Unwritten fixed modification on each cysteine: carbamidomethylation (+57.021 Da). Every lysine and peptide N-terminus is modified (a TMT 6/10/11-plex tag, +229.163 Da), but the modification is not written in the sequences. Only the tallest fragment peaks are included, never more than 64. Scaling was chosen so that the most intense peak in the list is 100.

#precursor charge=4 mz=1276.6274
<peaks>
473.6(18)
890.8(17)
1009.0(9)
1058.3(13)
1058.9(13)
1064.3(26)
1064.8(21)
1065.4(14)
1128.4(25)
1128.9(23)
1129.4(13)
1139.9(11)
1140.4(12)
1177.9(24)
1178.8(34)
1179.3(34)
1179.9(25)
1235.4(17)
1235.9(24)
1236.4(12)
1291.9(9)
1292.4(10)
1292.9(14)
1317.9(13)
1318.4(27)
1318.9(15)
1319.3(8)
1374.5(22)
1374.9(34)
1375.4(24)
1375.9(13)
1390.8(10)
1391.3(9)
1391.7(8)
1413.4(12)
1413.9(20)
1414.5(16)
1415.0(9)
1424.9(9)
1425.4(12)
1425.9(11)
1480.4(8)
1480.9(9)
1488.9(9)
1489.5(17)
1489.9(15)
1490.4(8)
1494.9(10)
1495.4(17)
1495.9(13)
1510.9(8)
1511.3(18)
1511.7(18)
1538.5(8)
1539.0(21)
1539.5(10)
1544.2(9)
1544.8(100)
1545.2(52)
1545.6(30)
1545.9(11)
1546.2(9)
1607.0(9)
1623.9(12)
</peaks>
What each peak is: {"1178.8": "y16++", "1064.3": "y14++", "1374.5": "b20++", "473.6": "y2", "1235.4": "y17++", "1058.3": "b15++", "1317.9": "b19++", "1413.4": "y20++", "1623.9": "b11", "1139.9": "b16++", "1494.9": "y21++", "1488.9": "b22++", "1544.2": "b34+++", "1607.0": "y10", "1291.9": "y18++", "1424.9": "b21++"}
Call: HPYFYAPELLYYAEQYNEILTQCCAEADKESCLTPK picked at isotope +1
ID confidence: tentative

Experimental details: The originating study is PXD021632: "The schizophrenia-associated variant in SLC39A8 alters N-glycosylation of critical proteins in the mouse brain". The sample derives from Mus musculus. Experimental condition: material: cerebral cortex; time: adult; extract: N-glycopeptides (HILIC and multi-lectin enrichment, PNGase F deglycosylated); fraction: 13. The enzyme used for digestion was trypsin. Mass spectrometer Orbitrap Fusion Lumos, fragmentation CID. MS2 resolution: low (0.5 m/z tolerance).